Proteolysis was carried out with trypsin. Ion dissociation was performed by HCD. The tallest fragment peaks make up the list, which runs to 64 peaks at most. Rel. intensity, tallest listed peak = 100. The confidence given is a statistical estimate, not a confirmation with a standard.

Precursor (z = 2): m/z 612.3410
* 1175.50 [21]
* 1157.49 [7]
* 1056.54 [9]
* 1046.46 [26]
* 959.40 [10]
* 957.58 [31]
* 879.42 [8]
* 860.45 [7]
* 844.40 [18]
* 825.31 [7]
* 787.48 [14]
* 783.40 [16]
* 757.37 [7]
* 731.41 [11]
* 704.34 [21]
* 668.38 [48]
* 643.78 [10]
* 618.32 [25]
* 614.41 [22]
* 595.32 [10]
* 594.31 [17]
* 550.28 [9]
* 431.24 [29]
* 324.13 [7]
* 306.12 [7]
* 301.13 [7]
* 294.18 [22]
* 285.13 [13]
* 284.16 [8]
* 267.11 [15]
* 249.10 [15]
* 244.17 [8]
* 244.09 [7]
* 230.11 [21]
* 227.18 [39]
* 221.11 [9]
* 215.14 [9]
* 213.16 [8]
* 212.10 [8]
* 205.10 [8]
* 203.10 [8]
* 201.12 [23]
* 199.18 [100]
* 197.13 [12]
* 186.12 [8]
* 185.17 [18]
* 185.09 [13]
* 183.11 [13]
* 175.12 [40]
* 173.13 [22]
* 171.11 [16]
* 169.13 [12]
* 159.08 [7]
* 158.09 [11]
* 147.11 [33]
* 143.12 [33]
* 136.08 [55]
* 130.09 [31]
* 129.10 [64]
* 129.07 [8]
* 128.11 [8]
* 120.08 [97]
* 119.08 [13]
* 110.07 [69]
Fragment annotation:
175.12,y1 +R
787.48,y7
957.58,y9 +GI
267.11,b2 +EH
324.13,b3 +G
158.09,y1-NH3
249.10,b2-H2O
306.12,b3-H2O
110.07,Imm-H
Top candidate: EHGIELVLGTR
ID confidence: good
Modifications: none
Share of listed intensity explained: 16%
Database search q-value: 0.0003